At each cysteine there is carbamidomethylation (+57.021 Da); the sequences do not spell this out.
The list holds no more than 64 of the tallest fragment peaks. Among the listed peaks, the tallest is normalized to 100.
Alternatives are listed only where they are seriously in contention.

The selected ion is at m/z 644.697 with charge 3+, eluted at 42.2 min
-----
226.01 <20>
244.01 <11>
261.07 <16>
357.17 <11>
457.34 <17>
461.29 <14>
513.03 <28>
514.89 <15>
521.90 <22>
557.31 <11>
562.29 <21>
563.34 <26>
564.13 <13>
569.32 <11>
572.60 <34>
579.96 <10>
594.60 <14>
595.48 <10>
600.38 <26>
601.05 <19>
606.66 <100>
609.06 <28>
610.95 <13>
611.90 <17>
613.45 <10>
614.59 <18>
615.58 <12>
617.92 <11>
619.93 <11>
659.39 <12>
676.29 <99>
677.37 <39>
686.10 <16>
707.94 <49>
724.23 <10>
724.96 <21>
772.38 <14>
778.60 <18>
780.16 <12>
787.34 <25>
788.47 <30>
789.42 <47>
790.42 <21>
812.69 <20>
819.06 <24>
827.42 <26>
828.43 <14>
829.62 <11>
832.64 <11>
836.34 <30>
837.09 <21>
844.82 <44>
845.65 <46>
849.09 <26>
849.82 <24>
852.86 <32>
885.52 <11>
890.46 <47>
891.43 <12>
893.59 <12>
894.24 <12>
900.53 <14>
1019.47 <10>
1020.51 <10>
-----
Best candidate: DKLKKQATETINTTVNK, probability 0.99
Modifications: none
Chemical formula: C82H146N24O29
Share of listed intensity explained: 46%
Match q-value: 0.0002
Protein match: Reticulon-like protein 1 (rtn1, P53694)
Taxon: Schizosaccharomyces pombe
Residues whose order the peaks leave open: Q6-T8, T14-V15
Labelled peaks: 261.07 y2 +NK, 461.29 y4 +TV, 562.29 y5 +T, 676.29 y6 +N, 789.42 y7 +I, 890.46 y8 +T, 1019.47 y9 +E, 788.47 y14^2+, 844.82 y15^2+ +L, 606.66 y16^3+ +K, 244.01 b2 +DK, 357.17 b3 +L, 613.45 b5 +KK, 521.90 b9^2+, 572.60 b10^2+ +T, 686.10 b12^2+ +IN, 893.59 b16^2+, 772.38 y7-NH3, 226.01 b2-H2O, 457.34 b8^2+ or a4, 677.37 y6 isotope, 790.42 y7 isotope, 891.43 y8 isotope

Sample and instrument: The origin of the sample is Schizosaccharomyces pombe OY26. Recorded for this sample: strain: oy26; material: whole cell lysate; extract: in-gel digest with AspN. Proteins were subjected to digestion with Asp-N. Tandem mass spectra were obtained on LTQ Orbitrap Elite by means of CID fragmentation. Fragments were measured at unit resolution, so match them within 0.5 m/z.